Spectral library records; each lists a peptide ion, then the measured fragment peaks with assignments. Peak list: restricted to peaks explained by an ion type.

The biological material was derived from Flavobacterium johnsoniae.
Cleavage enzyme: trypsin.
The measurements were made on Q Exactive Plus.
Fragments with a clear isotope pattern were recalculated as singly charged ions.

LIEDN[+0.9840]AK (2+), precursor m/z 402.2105
84.045	97	E-H2O immonium
84.082	69	K-NH3 immonium
86.097	999	L/I immonium
129.102	233	y1-H2O
130.086	128	y1-NH3
147.112	224	y1
199.180	654	a2
215.137	42	int IE-CO
218.149	552	y2
227.176	96	b2
243.134	77	int IE
333.176	115	y3
559.232	117	y5-H2O
577.244	512	y5
690.329	206	y6
Assignment confidence: 0.99

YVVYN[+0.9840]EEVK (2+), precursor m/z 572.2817
84.081	166	K-NH3 immonium
129.102	177	y1-H2O
136.075	999	Y immonium
147.112	170	y1
235.143	773	a2
246.183	61	y2
263.138	342	b2
504.266	63	y4
619.290	202	y5
782.357	174	y6
881.421	279	y7
Assignment confidence: 0.99